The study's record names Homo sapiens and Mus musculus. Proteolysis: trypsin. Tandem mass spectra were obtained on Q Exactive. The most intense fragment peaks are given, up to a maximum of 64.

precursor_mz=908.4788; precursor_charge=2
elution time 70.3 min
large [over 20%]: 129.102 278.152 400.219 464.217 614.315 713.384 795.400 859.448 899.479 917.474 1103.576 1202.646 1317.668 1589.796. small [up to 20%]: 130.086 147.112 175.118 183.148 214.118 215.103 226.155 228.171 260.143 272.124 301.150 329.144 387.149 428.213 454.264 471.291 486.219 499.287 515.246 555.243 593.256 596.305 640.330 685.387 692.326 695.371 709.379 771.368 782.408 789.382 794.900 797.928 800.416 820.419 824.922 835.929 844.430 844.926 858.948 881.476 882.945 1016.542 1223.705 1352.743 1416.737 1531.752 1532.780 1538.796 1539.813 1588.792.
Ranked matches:
- VKGDVDVSVPKVEGEMK 99%
Modifications: none | Elemental formula: C78H134N20O27S | Theoretical neutral mass: 1814.9448 Da | Share of listed intensity explained: 88% | Bonds covered: 15 of 16 | Protein: Neuroblast differentiation-associated protein AHNAK (AHNAK, Q09666) | Residues: 1209-1225 | Organism: Homo sapiens | Neutral mass: 1814.943 Da | Residues whose order the peaks leave open: G14-E15
Fragment assignments:
mz,ion
147.112,y1
278.152,y2
464.217,y4
593.256,y5
692.326,y6
820.419,y7
917.474,y8
1016.542,y9
1103.576,y10
1202.646,y11
1317.668,y12
1416.737,y13
1531.752,y14
1588.792,y15
794.900,y15(2+)
858.948,y16(2+)
228.171,b2
400.219,b4
499.287,b5
614.315,b6
713.384,b7
800.416,b8
899.479,b9
1223.705,b12
1352.743,b13
1538.796,b15
129.102,y1-H2O
130.086,y1-NH3
260.143,y2-H2O
596.305,b6-H2O
695.371,b7-H2O
782.408,b8-H2O
881.476,b9-H2O
471.291,a5
685.387,a7
215.103,DV internal
226.155,PK internal
272.124,GDV internal
301.150,KGD internal
387.149,GDVD internal
454.264,PKVE internal
640.330,PKVEGE internal
795.400,y15(2+) iso1
859.448,y16(2+) iso1
1589.796,y15 iso1